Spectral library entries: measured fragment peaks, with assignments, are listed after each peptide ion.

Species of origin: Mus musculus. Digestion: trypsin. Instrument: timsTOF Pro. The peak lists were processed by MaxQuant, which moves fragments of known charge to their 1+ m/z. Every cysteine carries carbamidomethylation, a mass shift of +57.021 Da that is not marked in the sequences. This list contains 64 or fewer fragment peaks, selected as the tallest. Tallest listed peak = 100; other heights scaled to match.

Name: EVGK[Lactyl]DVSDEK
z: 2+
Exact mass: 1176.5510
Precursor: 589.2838
| ProductMz | RelativeIntensity | label |
| :-: | :-: | :-: |
| 201.125 | 2.24 | a2 |
| 229.118 | 1.70 | b2 |
| 258.144 | 4.60 | a3 |
| 276.156 | 3.72 | y2 |
| 285.155 | 3.03 |  |
| 373.171 | 3.19 | y3-H2O |
| 391.182 | 5.55 | y3 |
| 440.249 | 2.89 |  |
| 450.232 | 1.61 |  |
| 460.203 | 1.86 | y4-H2O |
| 468.245 | 18.58 | b4-H2O |
| 472.240 | 1.17 | int(VGK[Lactyl]D) |
| 478.214 | 29.96 | y4 |
| 486.256 | 4.97 | b4 |
| 562.269 | 2.16 |  |
| 577.283 | 18.21 | y5 |
| 583.272 | 22.45 | b5-H2O |
| 601.282 | 2.58 | b5 |
| 654.347 | 4.60 |  |
| 674.300 | 6.10 | y6-H2O |
| 682.341 | 16.61 | b6-H2O |
| 692.310 | 77.54 | y6 |
| 700.351 | 3.36 | b6 |
| 751.358 | 1.34 |  |
| 769.369 | 3.96 | b7-H2O |
| 787.385 | 1.37 | b7 |
| 803.340 | 1.46 |  |
| 884.397 | 1.73 | b8-H2O |
| 892.425 | 12.07 | y7 |
| 931.436 | 4.39 | y8-H2O |
| 949.448 | 100.00 | y8 |
| 1013.445 | 1.91 | b9-H2O |
| 1031.452 | 1.17 | b9 |
| 1048.518 | 7.30 | y9 |
| 1058.503 | 2.39 |  |
| 1087.523 | 1.38 |  |
| 1116.528 | 1.70 |  |
| 1141.536 | 15.44 |  |
| 1159.550 | 42.72 |  |
| 1177.560 | 99.27 | p |
//
Match confidence: strong

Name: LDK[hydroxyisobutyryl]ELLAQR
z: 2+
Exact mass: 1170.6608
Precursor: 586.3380
| ProductMz | RelativeIntensity | label |
| :-: | :-: | :-: |
| 229.118 | 1.01 | b2 |
| 251.133 | 1.47 |  |
| 344.184 | 1.76 | int(K[hydroxyisobutyryl]E) |
| 350.150 | 1.06 |  |
| 374.212 | 8.68 | y3 |
| 425.239 | 1.10 | b3-H2O |
| 430.267 | 1.80 |  |
| 443.250 | 9.21 | b3 |
| 469.762 | 1.18 |  |
| 470.252 | 1.07 |  |
| 473.261 | 1.14 |  |
| 487.301 | 15.67 | y4 |
| 521.318 | 1.33 |  |
| 521.793 | 1.12 |  |
| 529.795 | 1.86 | y8 2+ |
| 535.325 | 1.61 |  |
| 543.323 | 1.99 |  |
| 545.298 | 1.17 |  |
| 572.294 | 8.48 | b4 |
| 576.989 | 1.27 |  |
| 578.280 | 1.38 |  |
| 600.382 | 18.64 | y5 |
| 623.349 | 1.09 |  |
| 657.374 | 1.37 |  |
| 658.360 | 1.50 |  |
| 667.361 | 2.69 | b5-H2O |
| 685.375 | 8.33 | b5 |
| 710.443 | 1.35 |  |
| 729.424 | 30.52 | y6 |
| 786.936 | 1.00 |  |
| 798.463 | 1.49 | b6 |
| 799.459 | 4.47 |  |
| 812.361 | 1.93 |  |
| 814.422 | 1.02 |  |
| 823.537 | 1.23 |  |
| 869.496 | 1.59 | b7 |
| 871.510 | 1.07 |  |
| 893.562 | 3.81 |  |
| 909.500 | 1.92 |  |
| 925.544 | 1.38 | y7-H2O |
| 926.523 | 1.45 | y7-NH3 |
| 942.495 | 1.46 |  |
| 943.493 | 2.33 |  |
| 943.556 | 21.17 | y7 |
| 955.546 | 1.41 |  |
| 971.489 | 1.23 |  |
| 997.566 | 1.03 | b8 |
| 1026.510 | 1.03 |  |
| 1040.582 | 2.25 | y8-H2O |
| 1058.582 | 7.52 | y8 |
| 1060.594 | 3.13 |  |
| 1153.660 | 20.96 |  |
| 1154.595 | 1.16 |  |
| 1171.667 | 100.00 | p |
| 1175.316 | 1.00 |  |
//
Match confidence: strong

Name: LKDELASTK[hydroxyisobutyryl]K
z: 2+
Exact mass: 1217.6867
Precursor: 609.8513
| ProductMz | RelativeIntensity | label |
| :-: | :-: | :-: |
| 217.080 | 1.90 |  |
| 242.187 | 1.74 | b2 |
| 285.142 | 1.25 |  |
| 314.137 | 1.25 |  |
| 339.201 | 1.36 | b3-H2O |
| 353.220 | 1.42 |  |
| 357.214 | 8.11 | b3 |
| 361.252 | 3.85 |  |
| 390.203 | 1.74 |  |
| 401.168 | 2.38 |  |
| 440.160 | 1.16 |  |
| 440.240 | 1.10 |  |
| 462.294 | 6.16 | y3 |
| 466.230 | 1.27 |  |
| 468.249 | 1.30 | b4-H2O |
| 473.743 | 1.27 |  |
| 482.255 | 1.77 |  |
| 486.253 | 3.85 | b4 |
| 513.300 | 1.53 |  |
| 514.252 | 3.81 |  |
| 522.798 | 1.56 |  |
| 535.300 | 1.53 |  |
| 549.325 | 20.09 | y4 |
| 563.256 | 1.85 |  |
| 571.350 | 3.13 | a5 |
| 593.334 | 2.93 |  |
| 599.339 | 5.87 | b5 |
| 611.516 | 3.99 |  |
| 611.784 | 1.66 |  |
| 620.362 | 20.80 | y5 |
| 639.300 | 1.60 |  |
| 643.398 | 1.34 |  |
| 652.368 | 1.20 | b6-H2O |
| 653.355 | 1.40 | b6-NH3 |
| 670.378 | 13.73 | b6 |
| 690.309 | 1.18 |  |
| 733.445 | 18.49 | y6 |
| 745.428 | 2.52 |  |
| 757.413 | 3.09 | b7 |
| 769.403 | 1.08 |  |
| 813.430 | 1.10 |  |
| 831.428 | 1.48 |  |
| 844.474 | 4.59 | y7-H2O |
| 858.460 | 3.78 | b8 |
| 862.490 | 18.95 | y7 |
| 865.485 | 1.31 |  |
| 876.476 | 1.16 |  |
| 941.515 | 1.04 |  |
| 944.472 | 1.10 |  |
| 959.494 | 2.75 |  |
| 960.518 | 1.61 |  |
| 963.504 | 1.18 |  |
| 977.516 | 100.00 | y8 |
| 1054.575 | 1.53 | b9-H2O |
| 1062.584 | 3.31 |  |
| 1072.598 | 4.96 | b9 |
| 1074.601 | 2.65 |  |
| 1088.581 | 5.04 | y9-NH3 |
| 1105.612 | 36.13 | y9 |
| 1114.594 | 9.38 |  |
| 1183.658 | 4.24 |  |
| 1184.565 | 3.05 |  |
| 1200.679 | 12.83 |  |
| 1218.882 | 1.65 |  |
//
Match confidence: strong

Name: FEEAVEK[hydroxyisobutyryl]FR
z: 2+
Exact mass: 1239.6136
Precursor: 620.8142
| ProductMz | RelativeIntensity | label |
| :-: | :-: | :-: |
| 249.122 | 2.51 | a2 |
| 277.118 | 6.14 | b2 |
| 322.190 | 2.08 | y2 |
| 407.164 | 2.31 |  |
| 411.190 | 1.13 |  |
| 473.753 | 1.28 | y7-H2O 2+ |
| 477.197 | 7.35 | b4 |
| 536.318 | 7.32 | y3 |
| 548.273 | 2.40 | a5 |
| 576.263 | 5.77 | b5 |
| 647.348 | 1.47 | y4-H2O |
| 665.361 | 33.64 | y4 |
| 705.309 | 1.35 | b6 |
| 706.311 | 1.75 |  |
| 747.416 | 1.94 |  |
| 764.430 | 27.37 | y5 |
| 835.468 | 24.61 | y6 |
| 919.441 | 2.93 | b7 |
| 946.498 | 2.34 | y7-H2O |
| 964.509 | 34.69 | y7 |
| 965.425 | 1.16 |  |
| 981.491 | 4.46 |  |
| 1066.515 | 1.53 | b8 |
| 1075.540 | 2.29 | y8-H2O |
| 1093.550 | 4.00 | y8 |
| 1222.607 | 9.70 |  |
| 1224.530 | 1.28 |  |
| 1240.623 | 100.00 | p |
//
Match confidence: strong